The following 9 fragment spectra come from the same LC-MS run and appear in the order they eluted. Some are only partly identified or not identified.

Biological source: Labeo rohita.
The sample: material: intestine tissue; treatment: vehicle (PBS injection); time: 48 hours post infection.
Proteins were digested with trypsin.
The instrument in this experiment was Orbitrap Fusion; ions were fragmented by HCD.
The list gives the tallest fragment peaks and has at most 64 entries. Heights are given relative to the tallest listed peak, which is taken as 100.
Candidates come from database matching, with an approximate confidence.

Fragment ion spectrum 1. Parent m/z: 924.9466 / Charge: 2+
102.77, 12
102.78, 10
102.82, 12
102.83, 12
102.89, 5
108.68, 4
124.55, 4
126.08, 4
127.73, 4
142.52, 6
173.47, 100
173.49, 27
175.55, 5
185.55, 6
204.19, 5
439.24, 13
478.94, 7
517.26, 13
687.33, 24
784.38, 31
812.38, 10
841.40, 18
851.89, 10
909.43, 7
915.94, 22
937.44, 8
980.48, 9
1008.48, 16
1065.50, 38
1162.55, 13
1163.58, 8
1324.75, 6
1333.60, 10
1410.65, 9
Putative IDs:
1. GPAGRP(+15.99)GEAGAAGPP(+15.99)GPSGEK, outside chance, 35%
Peak assignments: 1065.50 -> b13, 784.38 -> y8, 687.33 -> y7, 915.94 -> precursor-H2O 2+, 841.40 -> y9, 1008.48 -> b12, 517.26 -> y5, 1162.55 -> b14, 439.24 -> b5, 812.38 -> y18 2+, 851.89 -> b20 2+, 1410.65 -> y16, 980.48 -> a12, 937.44 -> b11

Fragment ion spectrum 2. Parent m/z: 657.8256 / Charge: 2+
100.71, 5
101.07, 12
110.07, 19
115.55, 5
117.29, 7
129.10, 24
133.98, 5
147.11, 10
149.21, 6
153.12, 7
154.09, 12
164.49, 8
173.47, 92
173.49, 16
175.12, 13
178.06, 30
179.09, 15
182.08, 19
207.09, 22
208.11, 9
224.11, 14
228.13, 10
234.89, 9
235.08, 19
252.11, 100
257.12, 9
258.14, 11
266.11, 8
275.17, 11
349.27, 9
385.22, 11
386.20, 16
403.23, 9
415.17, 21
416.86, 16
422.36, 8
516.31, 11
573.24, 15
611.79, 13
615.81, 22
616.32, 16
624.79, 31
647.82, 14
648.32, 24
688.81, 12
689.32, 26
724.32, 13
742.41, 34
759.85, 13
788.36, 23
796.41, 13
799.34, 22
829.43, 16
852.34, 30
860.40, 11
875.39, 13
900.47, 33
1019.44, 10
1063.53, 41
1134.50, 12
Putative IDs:
1. (+57.02)-GHYASPEIQQK, uncertain, 45%
2. GH(+57.02)YASPEIQQK, outside chance, 25%
The site of the modification is ambiguous.
Peak assignments (top candidate): 252.11 -> b2, 1063.53 -> y9, 742.41 -> y6, 900.47 -> y8, 129.10 -> y1-H2O, 799.34 -> b7, 415.17 -> b3, 110.07 -> imm H, 386.20 -> y3-NH3, 829.43 -> y7, 573.24 -> b5, 224.11 -> a2, 101.07 -> imm Q, 516.31 -> y4, 385.22 -> y3-H2O, 275.17 -> y2, 258.14 -> y2-NH3, 147.11 -> y1, 403.23 -> y3

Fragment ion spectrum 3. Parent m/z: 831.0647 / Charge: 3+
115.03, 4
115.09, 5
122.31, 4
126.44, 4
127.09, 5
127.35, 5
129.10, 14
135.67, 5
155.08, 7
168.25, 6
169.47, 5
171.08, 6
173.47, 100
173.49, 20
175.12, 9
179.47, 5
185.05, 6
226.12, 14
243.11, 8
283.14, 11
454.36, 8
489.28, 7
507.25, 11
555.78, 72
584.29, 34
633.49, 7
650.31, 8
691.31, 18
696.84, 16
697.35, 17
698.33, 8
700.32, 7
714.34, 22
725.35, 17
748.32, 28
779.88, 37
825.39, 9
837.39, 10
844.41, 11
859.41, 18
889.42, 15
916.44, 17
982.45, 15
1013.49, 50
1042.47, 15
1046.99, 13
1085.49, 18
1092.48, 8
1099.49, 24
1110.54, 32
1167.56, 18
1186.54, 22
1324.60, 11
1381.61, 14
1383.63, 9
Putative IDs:
1. GDAGVKGEP(+15.99)GSAGPQGPPGPSGEEGKR, outside chance, 35%
Peak assignments: 555.78 -> y11 2+, 1013.49 -> y10, 584.29 -> y12 2+, 1110.54 -> y11, 1099.49 -> b13, 714.34 -> b8, 1167.56 -> y12, 859.41 -> y8, 691.31 -> b16 2+, 725.35 -> y15 2+, 916.44 -> y9, 697.35 -> y14 2+ isotope, 696.84 -> y14 2+, 982.45 -> y21 2+, 889.42 -> y19 2+, 1042.47 -> b12, 1381.61 -> b16, 226.12 -> PQ internal, 507.25 -> y10 2+, 283.14 -> GPQ internal, 1324.60 -> b15, 175.12 -> y1, 825.39 -> precursor-NH3 3+, 489.28 -> y4, 155.08 -> GP internal, 127.09 -> GP-CO internal

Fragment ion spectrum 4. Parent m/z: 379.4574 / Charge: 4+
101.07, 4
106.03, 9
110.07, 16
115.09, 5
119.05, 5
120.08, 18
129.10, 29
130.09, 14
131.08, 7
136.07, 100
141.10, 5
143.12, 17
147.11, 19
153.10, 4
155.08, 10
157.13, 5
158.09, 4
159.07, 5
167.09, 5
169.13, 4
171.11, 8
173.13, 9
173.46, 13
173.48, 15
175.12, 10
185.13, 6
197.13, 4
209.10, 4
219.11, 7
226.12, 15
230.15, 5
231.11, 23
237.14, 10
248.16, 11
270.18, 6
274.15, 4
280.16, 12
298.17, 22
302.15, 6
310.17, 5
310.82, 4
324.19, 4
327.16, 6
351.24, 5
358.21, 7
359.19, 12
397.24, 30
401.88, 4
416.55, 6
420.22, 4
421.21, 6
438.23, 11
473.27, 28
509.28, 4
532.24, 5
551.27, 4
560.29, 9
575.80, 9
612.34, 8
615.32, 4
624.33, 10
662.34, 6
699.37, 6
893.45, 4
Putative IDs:
1. VAPPGLSH(+57.02)SPRPDK, favoured, 75%
Peak assignments: 129.10 -> y1-H2O, 147.11 -> y1, 143.12 -> a2, 110.07 -> imm H, 130.09 -> y1-NH3, 359.19 -> y3, 438.23 -> y7-H2O 2+, 624.33 -> y11 2+, 575.80 -> y10 2+, 171.11 -> b2, 612.34 -> y5, 699.37 -> y6, 416.55 -> y11 3+, 153.10 -> b2-H2O, 615.32 -> y11-H2O 2+, 893.45 -> y7

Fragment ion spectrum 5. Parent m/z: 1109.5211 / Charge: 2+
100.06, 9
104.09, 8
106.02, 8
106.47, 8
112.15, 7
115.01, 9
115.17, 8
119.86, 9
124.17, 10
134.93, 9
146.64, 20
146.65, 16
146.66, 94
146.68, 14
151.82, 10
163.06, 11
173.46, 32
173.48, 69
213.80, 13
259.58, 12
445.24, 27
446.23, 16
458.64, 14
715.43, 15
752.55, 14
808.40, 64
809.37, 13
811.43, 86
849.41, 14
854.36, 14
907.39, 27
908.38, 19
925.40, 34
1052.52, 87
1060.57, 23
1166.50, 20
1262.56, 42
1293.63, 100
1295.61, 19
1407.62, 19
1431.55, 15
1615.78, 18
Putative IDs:
1. GETGNSGPPGAP(+15.99)GAP(+15.99)GAP(+15.99)GPVGPSGK, outside chance, 35%
Peak assignments: 1293.63 -> y15, 1052.52 -> y12, 811.43 -> y9, 808.40 -> y19 2+, 925.40 -> b11, 907.39 -> b11-H2O, 445.24 -> y5, 1166.50 -> b14, 1407.62 -> b17, 908.38 -> b11-NH3, 1615.78 -> y19, 854.36 -> b10

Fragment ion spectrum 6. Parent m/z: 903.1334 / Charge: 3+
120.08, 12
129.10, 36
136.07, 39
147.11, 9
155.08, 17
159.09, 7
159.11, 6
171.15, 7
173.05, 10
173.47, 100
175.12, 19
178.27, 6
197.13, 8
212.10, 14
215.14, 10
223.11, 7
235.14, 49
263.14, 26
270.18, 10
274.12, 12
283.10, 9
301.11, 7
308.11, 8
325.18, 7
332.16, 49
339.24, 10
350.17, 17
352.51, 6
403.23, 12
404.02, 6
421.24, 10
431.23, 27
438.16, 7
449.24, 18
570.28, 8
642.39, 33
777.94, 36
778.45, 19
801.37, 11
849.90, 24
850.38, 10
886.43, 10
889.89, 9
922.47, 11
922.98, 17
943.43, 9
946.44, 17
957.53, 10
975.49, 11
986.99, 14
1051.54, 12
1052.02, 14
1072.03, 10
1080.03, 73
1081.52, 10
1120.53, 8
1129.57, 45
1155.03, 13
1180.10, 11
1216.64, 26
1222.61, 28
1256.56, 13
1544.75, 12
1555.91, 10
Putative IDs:
1. VYSVVGEESSDPLKGSDTTLPLSAVR picked at isotope +1, probable, 90%
Order not fixed by the main ion series: V1-Y2, S9-D11, P12-K14, G15-L20, L22-V25
Peak assignments: 1080.03 -> y21 2+, 332.16 -> b3-H2O, 235.14 -> a2, 1129.57 -> y22 2+, 136.07 -> imm Y, 777.94 -> y15 2+, 642.39 -> y6, 1222.61 -> y24 2+, 431.23 -> b4-H2O, 263.14 -> b2, 1216.64 -> y12, 175.12 -> y1, 449.24 -> b4, 350.17 -> b3, 986.99 -> y19 2+, 1051.54 -> y20 2+, 922.47 -> y18 2+, 339.24 -> PLK internal, 1081.52 -> b21 2+, 215.14 -> TL internal, 421.24 -> a4, 197.13 -> TL-H2O internal

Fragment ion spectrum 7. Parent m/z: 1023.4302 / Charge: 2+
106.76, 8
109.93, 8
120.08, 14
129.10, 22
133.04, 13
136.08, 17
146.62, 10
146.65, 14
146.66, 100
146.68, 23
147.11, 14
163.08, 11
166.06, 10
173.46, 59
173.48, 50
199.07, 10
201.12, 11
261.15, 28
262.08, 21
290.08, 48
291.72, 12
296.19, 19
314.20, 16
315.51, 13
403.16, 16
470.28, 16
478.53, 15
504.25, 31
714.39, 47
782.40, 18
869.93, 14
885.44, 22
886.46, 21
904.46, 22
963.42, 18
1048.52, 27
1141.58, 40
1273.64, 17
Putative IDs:
1. C(+57.02)ELC(+57.02)DDGFYGNPLGWGGK picked at isotope +1, probable, 90%
Order not fixed by the main ion series: C1-E2, C4-F8, Y9-N11, P12-L13, G14-W15
Peak assignments: 290.08 -> b2, 714.39 -> y7, 504.25 -> y5, 261.15 -> y3, 1048.52 -> y10, 129.10 -> y1-H2O, 262.08 -> a2, 136.08 -> imm Y, 403.16 -> b3, 147.11 -> y1, 120.08 -> imm F, 133.04 -> a1

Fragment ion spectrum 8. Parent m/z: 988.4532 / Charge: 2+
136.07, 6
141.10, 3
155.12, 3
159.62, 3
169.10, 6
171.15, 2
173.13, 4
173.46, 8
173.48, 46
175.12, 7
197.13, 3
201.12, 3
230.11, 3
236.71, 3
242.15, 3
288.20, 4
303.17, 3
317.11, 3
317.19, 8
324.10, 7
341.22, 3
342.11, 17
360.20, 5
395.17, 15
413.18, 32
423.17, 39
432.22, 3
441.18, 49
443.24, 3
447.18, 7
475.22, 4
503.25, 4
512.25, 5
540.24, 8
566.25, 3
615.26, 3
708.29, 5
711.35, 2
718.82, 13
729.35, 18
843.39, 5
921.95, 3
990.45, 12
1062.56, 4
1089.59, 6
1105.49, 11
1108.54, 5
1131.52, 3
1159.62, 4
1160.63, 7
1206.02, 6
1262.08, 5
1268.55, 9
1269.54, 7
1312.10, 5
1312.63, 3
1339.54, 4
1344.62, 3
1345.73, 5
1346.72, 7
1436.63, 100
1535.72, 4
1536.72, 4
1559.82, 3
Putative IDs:
1. C(+39.99)PTVVPAYDFNPEADAAR, uncertain, 40%
Peak assignments: 1436.63 -> y13, 441.18 -> b4, 423.17 -> b4-H2O, 413.18 -> a4, 729.35 -> y7, 342.11 -> b3, 718.82 -> y13 2+, 990.45 -> y9, 1105.49 -> y10, 1268.55 -> y11, 540.24 -> b5, 317.19 -> y3, 324.10 -> b3-H2O, 447.18 -> PAYD internal, 175.12 -> y1, 169.10 -> PA internal, 136.07 -> imm Y, 843.39 -> y8, 708.29 -> PAYDFN internal, 503.25 -> y5, 173.13 -> TV-CO internal, 141.10 -> PA-CO internal, 432.22 -> y4, 197.13 -> VP internal, 201.12 -> TV internal, 615.26 -> y6-NH3

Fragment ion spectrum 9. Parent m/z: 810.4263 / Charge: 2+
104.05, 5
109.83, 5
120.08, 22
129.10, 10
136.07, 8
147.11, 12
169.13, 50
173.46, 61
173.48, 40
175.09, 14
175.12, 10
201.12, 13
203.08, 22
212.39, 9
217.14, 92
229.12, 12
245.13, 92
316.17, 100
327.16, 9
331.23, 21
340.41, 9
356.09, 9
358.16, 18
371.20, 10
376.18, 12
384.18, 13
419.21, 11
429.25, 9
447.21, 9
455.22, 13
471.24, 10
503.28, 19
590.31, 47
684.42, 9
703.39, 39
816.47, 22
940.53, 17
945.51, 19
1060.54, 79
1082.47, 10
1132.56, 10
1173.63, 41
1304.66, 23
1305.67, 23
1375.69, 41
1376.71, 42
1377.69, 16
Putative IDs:
1. LMAMLDELLSGDIAK, secure, 99%
Order not fixed by the main ion series: L1-M2, G11-D12, I13-A14
Peak assignments: 316.17 -> b3, 245.13 -> b2, 217.14 -> a2, 1060.54 -> y10, 590.31 -> y6, 1375.69 -> y13, 1173.63 -> y11, 703.39 -> y7, 1305.67 -> y12 isotope, 1304.66 -> y12, 816.47 -> y8, 203.08 -> MA internal, 331.23 -> y3, 503.28 -> y5, 945.51 -> y9, 358.16 -> LDE internal, 175.09 -> MA-CO internal, 201.12 -> y2-NH3, 147.11 -> y1, 229.12 -> LD internal, 419.21 -> a4, 471.24 -> LDEL internal, 129.10 -> y1-H2O, 447.21 -> b4, 104.05 -> imm M